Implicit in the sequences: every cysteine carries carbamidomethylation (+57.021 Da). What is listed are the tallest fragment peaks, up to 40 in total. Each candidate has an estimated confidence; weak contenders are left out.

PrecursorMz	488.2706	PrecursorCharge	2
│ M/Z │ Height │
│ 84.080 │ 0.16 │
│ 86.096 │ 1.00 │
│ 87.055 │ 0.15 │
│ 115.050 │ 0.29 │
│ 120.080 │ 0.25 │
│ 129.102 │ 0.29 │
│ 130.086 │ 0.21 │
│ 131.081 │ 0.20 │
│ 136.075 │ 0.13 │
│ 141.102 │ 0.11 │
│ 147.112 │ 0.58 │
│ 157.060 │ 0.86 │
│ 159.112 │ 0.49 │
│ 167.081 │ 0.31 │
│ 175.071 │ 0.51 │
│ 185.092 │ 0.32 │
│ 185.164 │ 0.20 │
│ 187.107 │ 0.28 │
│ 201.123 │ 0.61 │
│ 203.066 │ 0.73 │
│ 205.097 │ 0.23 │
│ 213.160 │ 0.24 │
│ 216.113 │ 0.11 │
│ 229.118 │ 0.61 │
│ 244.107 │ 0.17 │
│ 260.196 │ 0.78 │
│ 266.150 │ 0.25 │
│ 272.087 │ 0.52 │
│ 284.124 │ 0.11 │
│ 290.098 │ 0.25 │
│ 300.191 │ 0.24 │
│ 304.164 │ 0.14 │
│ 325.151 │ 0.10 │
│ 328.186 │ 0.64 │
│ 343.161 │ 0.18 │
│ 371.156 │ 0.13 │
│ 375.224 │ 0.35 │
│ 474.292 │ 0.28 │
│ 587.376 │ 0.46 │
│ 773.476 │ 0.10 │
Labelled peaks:
y1	147.112
y2	260.196
y3	375.224
y4	474.292
y5	587.376
y7	773.476
b2	203.066
b3	290.098
y1-H2O	129.102
y1-NH3	130.086
b3-H2O	272.087
b4-H2O	371.156
a2	175.071
SV-CO internal	159.112
VL-CO internal	185.164
SV internal	187.107
DI-CO internal	201.123
VL internal	213.160
DI internal	229.118
SVL internal	300.191
LVD internal	328.186
imm(K-NH3)	84.080
imm(L/I)	86.096
Suggested sequence: SDSVLVDIK (0.99)
Molecular formula: C42H74N10O16
Calculated mass: 974.5284 Da
Explained intensity: 71%
Bonds covered: 7 of 8
From protein: T-complex protein 1 subunit epsilon (CCT5, P48643)
Location: 152-160
Protein's organism: Homo sapiens
Peptide ends: one end was not made by the enzyme

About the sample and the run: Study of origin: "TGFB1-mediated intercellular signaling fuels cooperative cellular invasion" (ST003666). Sample from Homo sapiens. Sample conditions: material: conditioned medium; strain: leader subpopulation. Digest: trypsin. Fragment spectra were generated by HCD and measured on Thermo Orbitrap Fusion Lumos Tribrid.